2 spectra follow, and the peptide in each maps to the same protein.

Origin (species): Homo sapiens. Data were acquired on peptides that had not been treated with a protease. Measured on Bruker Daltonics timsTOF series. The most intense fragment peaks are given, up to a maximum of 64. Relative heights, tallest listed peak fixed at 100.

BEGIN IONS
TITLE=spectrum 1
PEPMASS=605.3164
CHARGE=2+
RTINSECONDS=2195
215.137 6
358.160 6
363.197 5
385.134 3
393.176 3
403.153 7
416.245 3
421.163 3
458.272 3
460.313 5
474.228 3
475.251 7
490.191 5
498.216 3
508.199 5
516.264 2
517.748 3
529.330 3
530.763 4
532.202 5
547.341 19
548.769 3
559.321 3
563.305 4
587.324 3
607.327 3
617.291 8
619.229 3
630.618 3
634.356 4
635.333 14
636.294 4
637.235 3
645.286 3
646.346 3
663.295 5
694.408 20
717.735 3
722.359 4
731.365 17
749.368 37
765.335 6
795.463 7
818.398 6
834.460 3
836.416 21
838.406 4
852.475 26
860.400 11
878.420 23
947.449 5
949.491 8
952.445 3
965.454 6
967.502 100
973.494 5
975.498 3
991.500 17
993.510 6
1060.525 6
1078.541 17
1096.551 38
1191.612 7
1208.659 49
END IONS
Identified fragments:
ion	m/z
y4	460.313
y5	547.341
y6	694.408
y7	795.463
y8	852.475
y9	967.502
y10	1096.551
y10^2+	548.769
b3	358.160
b6	663.295
b8	878.420
b9	991.500
b10	1078.541
y5-18	529.330
y8-18	834.460
y9-18	949.491
y9-18^2+	475.251
b5-18	498.216
b6-18	645.286
b8-18	860.400
b9-18	973.494
b10-18	1060.525
b10-18^2+	530.763
a2	215.137
internal FSK	363.197
internal GTFS	393.176
internal SKLS	416.245
internal DGTF	421.163
Peptide: IEDGTFSKLSL
Confidence: very high

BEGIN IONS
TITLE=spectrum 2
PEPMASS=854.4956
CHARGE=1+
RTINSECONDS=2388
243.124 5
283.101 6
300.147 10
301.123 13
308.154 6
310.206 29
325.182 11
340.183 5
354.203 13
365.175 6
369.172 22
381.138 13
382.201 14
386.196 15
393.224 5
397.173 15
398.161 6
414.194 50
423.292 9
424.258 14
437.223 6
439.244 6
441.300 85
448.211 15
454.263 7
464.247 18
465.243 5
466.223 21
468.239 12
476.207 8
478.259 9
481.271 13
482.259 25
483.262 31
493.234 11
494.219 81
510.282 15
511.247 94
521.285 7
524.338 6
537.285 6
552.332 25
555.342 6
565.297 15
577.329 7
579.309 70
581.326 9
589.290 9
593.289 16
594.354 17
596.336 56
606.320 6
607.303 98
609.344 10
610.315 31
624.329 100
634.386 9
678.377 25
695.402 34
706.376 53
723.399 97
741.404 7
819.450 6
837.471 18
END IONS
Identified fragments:
ion	m/z
y4	441.300
y5	555.342
y7	741.404
b3	300.147
b4	414.194
b5	511.247
b6	624.329
b7	723.399
y4-18	423.292
b4-17	397.173
b5-18	493.234
b5-17	494.219
b6-18	606.320
b6-17	607.303
b7-17	706.376
a4	386.196
a6	596.336
a7	695.402
prec-17	837.471
internal PIV	310.206
internal NPI	325.182
internal GNPI	382.201
internal EGNP	398.161
Peptide: LEGNPIVL
Confidence: very high

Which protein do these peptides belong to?
Mimecan (OGN, P20774).

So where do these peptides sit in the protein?
IEDGTFSKLSL (158-168), LEGNPIVL (272-279).

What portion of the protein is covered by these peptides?
The protein has 298 residues and they cover 19 of them (6%).